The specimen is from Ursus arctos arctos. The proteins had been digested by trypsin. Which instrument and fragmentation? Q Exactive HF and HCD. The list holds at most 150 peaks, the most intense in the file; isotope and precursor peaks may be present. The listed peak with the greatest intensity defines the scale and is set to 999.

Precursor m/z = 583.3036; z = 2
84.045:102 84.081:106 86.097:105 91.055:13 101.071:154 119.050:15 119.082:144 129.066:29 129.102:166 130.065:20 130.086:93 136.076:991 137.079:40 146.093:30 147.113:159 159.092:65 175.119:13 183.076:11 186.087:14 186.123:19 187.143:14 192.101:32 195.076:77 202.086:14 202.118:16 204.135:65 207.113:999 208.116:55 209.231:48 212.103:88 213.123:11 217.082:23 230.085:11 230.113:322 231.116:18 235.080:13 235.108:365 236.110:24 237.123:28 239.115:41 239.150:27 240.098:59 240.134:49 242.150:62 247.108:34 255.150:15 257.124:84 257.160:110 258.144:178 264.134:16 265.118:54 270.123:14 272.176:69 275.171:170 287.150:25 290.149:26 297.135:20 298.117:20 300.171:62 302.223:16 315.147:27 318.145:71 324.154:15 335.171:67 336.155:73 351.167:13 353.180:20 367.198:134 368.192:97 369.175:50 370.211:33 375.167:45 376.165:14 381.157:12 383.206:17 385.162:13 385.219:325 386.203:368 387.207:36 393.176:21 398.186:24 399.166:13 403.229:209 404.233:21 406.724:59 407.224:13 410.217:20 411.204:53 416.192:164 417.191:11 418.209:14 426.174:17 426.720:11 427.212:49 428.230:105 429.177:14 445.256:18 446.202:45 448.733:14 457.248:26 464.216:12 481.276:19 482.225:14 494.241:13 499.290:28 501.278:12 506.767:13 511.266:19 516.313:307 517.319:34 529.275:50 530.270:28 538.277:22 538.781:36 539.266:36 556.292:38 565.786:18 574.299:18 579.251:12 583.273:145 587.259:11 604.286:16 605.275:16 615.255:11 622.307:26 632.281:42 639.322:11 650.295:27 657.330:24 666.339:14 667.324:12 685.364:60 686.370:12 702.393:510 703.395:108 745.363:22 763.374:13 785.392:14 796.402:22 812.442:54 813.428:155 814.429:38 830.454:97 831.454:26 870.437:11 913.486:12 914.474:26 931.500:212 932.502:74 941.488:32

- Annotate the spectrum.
  147.113 = y1 +K | 275.171 = y2 +Q | 403.229 = y3 +Q | 516.313 = y4 +I | 702.393 = y5 +W | 830.454 = y6 +Q | 931.500 = y7 +T | 235.108 = b2 +AY | 336.155 = b3 +T | 464.216 = b4 +Q | 650.295 = b5 +W | 763.374 = b6 +I | 129.102 = y1-H2O | 130.086 = y1-NH3 | 257.160 = y2-H2O | 258.144 = y2-NH3 | 385.219 = y3-H2O | 386.203 = y3-NH3 | 499.290 = y4-NH3 | 685.364 = y5-NH3 | 813.428 = y6-NH3 | 913.486 = y7-H2O | 914.474 = y7-NH3 | 457.248 = y7-H2O^2+ | 538.781 = y8-H2O^2+ | 539.266 = y8-NH3^2+ | 318.145 = b3-H2O | 446.202 = b4-H2O | 632.281 = b5-H2O | 745.363 = b6-H2O | 207.113 = a2 | 574.299 = p-H2O^2+ | 202.118 = internal TQ-CO | 212.103 = internal TQ-H2O | 230.113 = internal TQ | 237.123 = internal YT-CO | 242.150 = internal IQ | 247.108 = internal YT-H2O | 257.124 = internal QQ | 265.118 = internal YT | 272.176 = internal WI-CO | 287.150 = internal QW-CO | 300.171 = internal WI | 315.147 = internal QW | 370.211 = internal IQQ | 375.167 = internal YTQ-H2O | 393.176 = internal YTQ | 416.192 = internal TQW | 428.230 = internal QWI | 529.275 = internal TQWI | 556.292 = internal QWIQ | 84.045 = imm. Q-NH3 | 84.081 = imm. K-NH3 | 86.097 = imm. L/I | 101.071 = imm. Q | 136.076 = imm. Y | 159.092 = imm. W | 137.079 = imm. Y isotope | 208.116 = a2 isotope | 231.116 = internal TQ isotope | 236.110 = b2 isotope | 387.207 = y3-NH3 isotope | 404.233 = y3 isotope | 417.191 = internal TQW isotope | 517.319 = y4 isotope | 686.370 = y5-NH3 isotope | 703.395 = y5 isotope | 814.429 = y6-NH3 isotope | 831.454 = y6 isotope | 932.502 = y7 isotope

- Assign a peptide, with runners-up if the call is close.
  AYTQWIQQK
Confidence in the match: firm

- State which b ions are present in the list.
  b2, b3, b4, b5 and b6.

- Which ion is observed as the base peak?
  Assignment for m/z 207.113: a2, i.e. the first 2 residues (AY), charge 1+, minus CO.